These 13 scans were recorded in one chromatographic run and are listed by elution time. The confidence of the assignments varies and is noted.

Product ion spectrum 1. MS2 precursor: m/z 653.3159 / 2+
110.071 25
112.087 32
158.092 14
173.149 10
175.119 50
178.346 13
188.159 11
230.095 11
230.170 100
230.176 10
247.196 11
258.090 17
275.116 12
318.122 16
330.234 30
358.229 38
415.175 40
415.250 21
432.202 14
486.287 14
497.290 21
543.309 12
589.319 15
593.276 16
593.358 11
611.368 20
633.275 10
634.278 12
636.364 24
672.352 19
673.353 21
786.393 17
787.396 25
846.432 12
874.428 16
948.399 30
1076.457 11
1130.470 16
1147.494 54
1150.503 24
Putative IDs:
#1 (tmt)-QGAGENSPC(cam)R selected as M+1	very high
Modified residues: a TMT 6/10/11-plex tag on the N-terminus and carbamidomethylation on C9
Elemental formula: C48[13C]4H86N17[15N]O19S
Explained intensity: 55%
Bonds covered: 8 of 9
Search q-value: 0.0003
Neutral mass: 1304.617 Da (M+1 peak)
Residues whose order the peaks leave open: P8-C9
Identified fragments:
112.09 R-17 immonium
158.09 y1-17
175.12 y1
230.17 cleaved tag
318.12 y2-17
330.23 a1
358.23 b1
415.18 y3-17
415.25 b2
432.20 y3
486.29 b3
543.31 b4
633.28 y5
634.28 y5 13C
672.35 b5
673.35 b5 13C
786.39 b6
787.40 b6 13C

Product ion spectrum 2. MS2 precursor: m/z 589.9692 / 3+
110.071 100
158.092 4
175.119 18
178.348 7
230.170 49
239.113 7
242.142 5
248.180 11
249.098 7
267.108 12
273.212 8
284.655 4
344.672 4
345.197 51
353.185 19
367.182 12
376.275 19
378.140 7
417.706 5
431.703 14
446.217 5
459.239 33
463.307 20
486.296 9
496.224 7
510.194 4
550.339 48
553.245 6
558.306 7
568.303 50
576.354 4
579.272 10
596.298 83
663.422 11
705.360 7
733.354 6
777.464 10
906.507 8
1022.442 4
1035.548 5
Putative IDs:
#1 (tmt)-N(deam)NHHEENISSK(tmt)	high
Modified residues: a TMT 6/10/11-plex tag on the N-terminus, deamidation on N1 and a TMT 6/10/11-plex tag on K11
Elemental formula: C68[13C]8H120N20[15N]2O26
Mass error: -5.4 ppm
Explained intensity: 83%
Bonds covered: 10 of 10
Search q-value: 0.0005
Neutral mass: 1766.886 Da
Residues whose order the peaks leave open: none
Identified fragments:
110.07 H immonium
230.17 cleaved tag
239.11 internal HE-28
249.10 internal HE-18
267.11 internal HE
345.20 b1
367.18 b4^2
376.28 y1
431.70 b5^2
459.24 b2
463.31 y2
496.22 b6^2
510.19 internal HEEN
550.34 y3
553.25 b7^2
568.30 a3
579.27 b3-17
596.30 b3
663.42 y4
705.36 a4
733.35 b4
777.46 y5
906.51 y6
1035.55 y7

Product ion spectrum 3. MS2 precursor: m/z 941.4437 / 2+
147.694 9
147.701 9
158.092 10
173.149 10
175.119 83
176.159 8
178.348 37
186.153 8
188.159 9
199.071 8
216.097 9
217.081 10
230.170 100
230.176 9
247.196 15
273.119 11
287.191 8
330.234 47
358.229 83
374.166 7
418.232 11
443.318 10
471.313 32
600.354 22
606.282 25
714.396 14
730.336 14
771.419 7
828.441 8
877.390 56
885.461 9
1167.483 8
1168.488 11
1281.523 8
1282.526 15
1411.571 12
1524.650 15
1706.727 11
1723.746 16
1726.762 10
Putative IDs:
#1 (tmt)-QLENGGGSSSESQTDR selected as M+1	very high
Modified residues: a TMT 6/10/11-plex tag on the N-terminus
Elemental formula: C70[13C]4H122N23[15N]O33
Explained intensity: 67%
Bonds covered: 9 of 15
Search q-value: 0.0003
Neutral mass: 1880.873 Da (M+1 peak)
Residues whose order the peaks leave open: S8-E11, S12-D15
Identified fragments:
158.09 y1-17
175.12 y1
199.07 internal SE-18
216.10 internal SQ
217.08 internal SE
230.17 cleaved tag
273.12 y2-17
330.23 a1
358.23 b1
374.17 y3-17
443.32 a2
471.31 b2
600.35 b3
606.28 y5
714.40 b4
771.42 b5
828.44 b6
885.46 b7
1167.48 y12
1168.49 y12 13C
1281.52 y13
1282.53 y13 13C

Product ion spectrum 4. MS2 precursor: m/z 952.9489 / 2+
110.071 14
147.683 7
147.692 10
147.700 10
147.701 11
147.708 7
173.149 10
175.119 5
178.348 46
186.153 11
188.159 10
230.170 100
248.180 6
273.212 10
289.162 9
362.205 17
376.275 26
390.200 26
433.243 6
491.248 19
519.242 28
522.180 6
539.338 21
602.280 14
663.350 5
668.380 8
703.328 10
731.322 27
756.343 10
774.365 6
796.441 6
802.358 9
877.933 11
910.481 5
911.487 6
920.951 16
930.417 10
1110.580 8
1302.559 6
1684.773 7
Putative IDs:
#1 (tmt)-C(cam)EM(ox)EAQNQEYK(tmt) selected as M+1	very high
Modified residues: a TMT 6/10/11-plex tag on the N-terminus, carbamidomethylation on C1, oxidation on M3 and a TMT 6/10/11-plex tag on K11
Elemental formula: C73[13C]8H128N18[15N]2O28S2
Explained intensity: 56%
Bonds covered: 7 of 10
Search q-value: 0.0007
Neutral mass: 1903.883 Da (M+1 peak)
Residues whose order the peaks leave open: M3-Q6
Identified fragments:
230.17 cleaved tag
362.21 a1
376.28 y1
390.20 b1
491.25 a2
519.24 b2
539.34 y2
602.28 b3-64
668.38 y3
731.32 b4-64
796.44 y4
802.36 b5-64
910.48 y5
911.49 y5 13C
930.42 b6-64

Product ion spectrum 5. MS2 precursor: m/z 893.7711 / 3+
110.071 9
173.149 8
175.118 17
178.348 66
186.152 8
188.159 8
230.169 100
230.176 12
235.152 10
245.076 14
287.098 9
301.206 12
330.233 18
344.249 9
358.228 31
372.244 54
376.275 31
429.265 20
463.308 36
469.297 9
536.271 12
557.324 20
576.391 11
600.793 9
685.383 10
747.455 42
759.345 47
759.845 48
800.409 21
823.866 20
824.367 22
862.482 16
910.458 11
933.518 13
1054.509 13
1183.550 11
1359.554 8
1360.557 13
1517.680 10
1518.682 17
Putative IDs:
#1 (tmt)-QAQQDRDEMADEVAN(deam)GNLSK(tmt) selected as M+1	high
Modified residues: a TMT 6/10/11-plex tag on the N-terminus, deamidation on N15 and a TMT 6/10/11-plex tag on K20
Elemental formula: C103[13C]8H182N30[15N]2O42S
Explained intensity: 70%
Bonds covered: 15 of 19
Neutral mass: 2678.291 Da (M+1 peak)
Residues whose order the peaks leave open: R6-D7, M9-D11, G16-N17
Identified fragments:
230.17 cleaved tag
245.08 internal DE
287.10 internal N(deam)GN
330.23 a1
358.23 b1
376.28 y1
429.27 b2
463.31 y2
536.27 b7^2
557.32 b3
576.39 y3
600.79 b8^2
685.38 b4
747.46 y5
759.35 b11^2
759.85 b11^2 13C
800.41 b5
823.87 b12^2
824.37 b12^2 13C
862.48 y6
933.52 y7
1054.51 b7-17
1183.55 b8-17
1517.68 b11
1518.68 b11 13C

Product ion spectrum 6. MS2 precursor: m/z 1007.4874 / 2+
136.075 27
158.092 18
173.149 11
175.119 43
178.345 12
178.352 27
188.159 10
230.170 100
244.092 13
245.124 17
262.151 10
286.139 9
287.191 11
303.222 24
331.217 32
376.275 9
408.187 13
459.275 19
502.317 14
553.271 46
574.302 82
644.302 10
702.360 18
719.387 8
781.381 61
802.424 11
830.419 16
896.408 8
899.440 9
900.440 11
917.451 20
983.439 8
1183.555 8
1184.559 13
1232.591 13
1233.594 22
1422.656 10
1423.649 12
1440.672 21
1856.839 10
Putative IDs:
#1 (tmt)-TQDQQSLSDVEGAYSR selected as M+1	very high
Modified residues: a TMT 6/10/11-plex tag on the N-terminus
Elemental formula: C80[13C]4H134N23[15N]O33
Explained intensity: 83%
Bonds covered: 12 of 15
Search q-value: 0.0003
Neutral mass: 2012.960 Da (M+1 peak)
Residues whose order the peaks leave open: V10-E11, G12-Y14
Identified fragments:
136.08 Y immonium
158.09 y1-17
175.12 y1
230.17 cleaved tag
244.09 internal QD
245.12 y2-17
262.15 y2
286.14 internal VEG
303.22 a1
331.22 b1
408.19 y3-17
459.28 b2
553.27 y5
574.30 b3
702.36 b4
781.38 y7
802.42 a5
830.42 b5
896.41 y8
899.44 b6-18
900.44 b6-18 13C
917.45 b6
983.44 y9
1183.56 y11
1184.56 y11 13C
1232.59 b9
1233.59 b9 13C
1422.66 y13-17
1423.65 y13-17 13C

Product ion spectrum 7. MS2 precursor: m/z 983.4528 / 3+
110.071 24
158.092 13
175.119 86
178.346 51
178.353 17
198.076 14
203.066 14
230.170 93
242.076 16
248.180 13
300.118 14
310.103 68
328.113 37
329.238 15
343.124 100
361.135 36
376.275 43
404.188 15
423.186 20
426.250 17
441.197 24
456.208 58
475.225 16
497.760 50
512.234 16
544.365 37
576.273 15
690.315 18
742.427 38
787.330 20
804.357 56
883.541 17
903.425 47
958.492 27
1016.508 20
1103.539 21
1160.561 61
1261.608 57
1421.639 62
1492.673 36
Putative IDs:
#1 (tmt)-VIGQDHDFSESSEEEAPAEASSGALR selected as M+1	low
Neutral mass: 2947.337 Da (M+1 peak)
Identified fragments:
110.07 H immonium
158.09 y1-17
175.12 y1
230.17 cleaved tag
329.24 b1
497.76 b7^2
742.43 b5
958.49 y10

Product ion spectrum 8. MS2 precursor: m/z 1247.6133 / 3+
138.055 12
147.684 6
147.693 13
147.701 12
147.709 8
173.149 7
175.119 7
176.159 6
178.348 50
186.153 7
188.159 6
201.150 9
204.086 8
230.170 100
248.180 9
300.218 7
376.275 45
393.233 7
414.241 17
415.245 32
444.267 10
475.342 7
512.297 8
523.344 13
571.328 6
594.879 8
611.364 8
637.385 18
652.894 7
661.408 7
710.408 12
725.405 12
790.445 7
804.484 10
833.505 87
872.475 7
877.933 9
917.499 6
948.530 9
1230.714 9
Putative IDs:
#1 (tmt)-K(tmt)K(tmt)EDDDGEIDDGEIDDDDLEEGEVK(tmt) selected as M+2	low
Neutral mass: 3739.818 Da (M+2 peak)
Identified fragments:
230.17 cleaved tag
376.28 y1
475.34 y2
594.88 b4^2
661.41 y4
790.45 y5

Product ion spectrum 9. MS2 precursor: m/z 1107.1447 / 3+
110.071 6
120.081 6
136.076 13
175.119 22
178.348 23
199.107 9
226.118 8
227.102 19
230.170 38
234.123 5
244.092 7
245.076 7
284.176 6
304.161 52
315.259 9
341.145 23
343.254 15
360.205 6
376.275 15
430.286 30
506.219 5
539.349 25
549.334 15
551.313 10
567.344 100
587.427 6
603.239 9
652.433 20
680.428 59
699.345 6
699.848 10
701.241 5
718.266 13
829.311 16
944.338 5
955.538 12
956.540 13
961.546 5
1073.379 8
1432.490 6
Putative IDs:
#1 (tmt)-ISHIPENFDDYVDINEDEDC(cam)YSDER selected as M+1	high
Modified residues: a TMT 6/10/11-plex tag on the N-terminus and carbamidomethylation on C20
Elemental formula: C138[13C]4H205N34[15N]O55S
Explained intensity: 83%
Bonds covered: 11 of 24
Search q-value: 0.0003
Neutral mass: 3318.412 Da (M+1 peak)
Residues whose order the peaks leave open: P5-D10, Y11-D17, C20-Y21, S22-D23
Identified fragments:
110.07 H immonium
120.08 F immonium
136.08 Y immonium
175.12 y1
199.11 internal PE-28
227.10 internal PE
230.17 cleaved tag
244.09 internal EN
245.08 internal ED
284.18 b3^2
304.16 y2
315.26 a1
341.15 internal PEN
343.25 b1
430.29 b2
506.22 y4
539.35 a3
549.33 b3-18
567.34 b3
603.24 internal PENFD
652.43 a4
680.43 b4
699.35 b10^2
699.85 b10^2 13C
718.27 internal PENFDD
829.31 y6
944.34 y7
1073.38 y8

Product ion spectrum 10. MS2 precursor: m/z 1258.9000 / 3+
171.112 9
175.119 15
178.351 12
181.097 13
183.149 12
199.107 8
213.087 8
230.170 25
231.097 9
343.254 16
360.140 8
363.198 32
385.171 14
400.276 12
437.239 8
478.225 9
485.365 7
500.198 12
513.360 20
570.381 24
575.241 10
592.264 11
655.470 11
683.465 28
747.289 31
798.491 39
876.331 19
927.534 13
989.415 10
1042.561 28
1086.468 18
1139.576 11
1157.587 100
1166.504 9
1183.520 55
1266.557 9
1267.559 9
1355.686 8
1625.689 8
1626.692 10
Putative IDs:
#1 (tmt)-LGLGIDEDDPTADDTSAAVTEEM(ox)PPLEGDD(-h2o)DTSR	moderate
#2 (tmt)-LGLGIDEDDPTADDTSAAVTEEM(ox)PPLEGD(-h2o)DDTSR	very low
Neutral mass: 3773.678 Da
Identified fragments (first sequence):
171.11 internal GL
175.12 y1
181.10 internal PT-18
199.11 internal PT
213.09 internal DP
230.17 cleaved tag
231.10 internal TE
343.25 b1
360.14 internal TEE
363.20 y3
385.17 internal DPTA
400.28 b2
437.24 internal PPLE
478.23 y4
485.37 a3
500.20 internal PTADD
513.36 b3
570.38 b4
575.24 y5
592.26 y11^2
655.47 a5
683.47 b5
747.29 y7
798.49 b6
876.33 y8
927.53 b7
989.42 y9
1042.56 b8
1086.47 y10
1139.58 b9-18
1157.59 b9
1166.50 y11-17
1183.52 y11
1266.56 y12-64
1267.56 y12-64 13C
1355.69 b11
1625.69 y15-64
1626.69 y15-64 13C

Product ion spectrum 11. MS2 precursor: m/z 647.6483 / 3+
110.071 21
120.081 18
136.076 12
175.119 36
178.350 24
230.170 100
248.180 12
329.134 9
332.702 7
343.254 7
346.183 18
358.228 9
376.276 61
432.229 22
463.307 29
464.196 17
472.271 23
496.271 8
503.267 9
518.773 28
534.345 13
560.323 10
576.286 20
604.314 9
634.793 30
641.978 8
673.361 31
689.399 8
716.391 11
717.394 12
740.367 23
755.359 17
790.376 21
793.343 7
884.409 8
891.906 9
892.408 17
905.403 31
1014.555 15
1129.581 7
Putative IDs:
#1 (tmt)-SDATADDLIDVVEGNR with a sodium ion in place of a proton (+21.982 Da); the site is not settled	high
Neutral mass: 1939.923 Da
Identified fragments:
175.12 y1
230.17 cleaved tag
346.18 y3
432.23 b2
503.27 b3
576.29 y10^2
604.31 b4
641.98 precursor-17^3
673.36 y6
755.36 y14^2
790.38 b6
1014.56 y9

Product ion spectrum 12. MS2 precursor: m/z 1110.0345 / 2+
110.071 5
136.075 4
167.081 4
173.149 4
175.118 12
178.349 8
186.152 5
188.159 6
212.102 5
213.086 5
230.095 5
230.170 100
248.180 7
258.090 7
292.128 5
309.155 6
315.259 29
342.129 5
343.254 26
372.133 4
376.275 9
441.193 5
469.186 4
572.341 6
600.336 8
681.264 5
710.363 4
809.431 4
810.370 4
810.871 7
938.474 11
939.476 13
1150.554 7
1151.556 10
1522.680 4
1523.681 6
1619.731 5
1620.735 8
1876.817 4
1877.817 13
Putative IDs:
#1 (tmt)-LPC(cam)PPN(deam)C(cam)PDEVYQLMR	low
#2 (tmt)-LPC(cam)PPNC(cam)PDEVYQLMR selected as M+1	low
Neutral mass: 2218.054 Da
Identified fragments (first sequence):
136.08 Y immonium
175.12 y1
230.17 cleaved tag
315.26 a1
342.13 internal PDE
343.25 b1
572.34 a3
600.34 b3
710.36 y5
809.43 y6
810.37 y13^2
810.87 y13^2 13C
938.47 y7
1150.55 y9
1151.56 y9 13C
1619.73 y13
1620.74 y13 13C
1876.82 y15

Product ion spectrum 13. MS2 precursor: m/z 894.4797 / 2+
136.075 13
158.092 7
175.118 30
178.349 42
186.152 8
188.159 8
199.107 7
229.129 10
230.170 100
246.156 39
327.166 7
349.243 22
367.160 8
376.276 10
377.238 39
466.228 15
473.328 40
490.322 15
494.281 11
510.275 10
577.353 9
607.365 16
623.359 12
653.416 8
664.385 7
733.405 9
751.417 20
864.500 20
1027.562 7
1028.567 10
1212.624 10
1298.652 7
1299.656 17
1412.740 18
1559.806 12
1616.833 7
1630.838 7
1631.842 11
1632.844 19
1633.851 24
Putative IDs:
#1 (tmt)-FLSSSLYTALTEAR	high
Modified residues: a TMT 6/10/11-plex tag on the N-terminus
Elemental formula: C78[13C]4H131N18[15N]O25
Mass error: -12.3 ppm
Explained intensity: 52%
Bonds covered: 9 of 13
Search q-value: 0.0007
Neutral mass: 1786.945 Da
Residues whose order the peaks leave open: T8-E12
Identified fragments:
136.08 Y immonium
158.09 y1-17
175.12 y1
229.13 y2-17
230.17 cleaved tag
246.16 y2
349.24 a1
377.24 b1
490.32 b2
510.28 y9-18^2
577.35 b3
664.39 b4
733.41 b5-18
751.42 b5
864.50 b6
1027.56 b7
1298.65 y12

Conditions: The study's record names Homo sapiens and Mus musculus. Conditions of this sample: material: patient-derived xenograft tumor; clinical group: ER-positive breast cancer; fraction: 05. The protein sample was treated with trypsin for digestion. Setup: LTQ Orbitrap, HCD.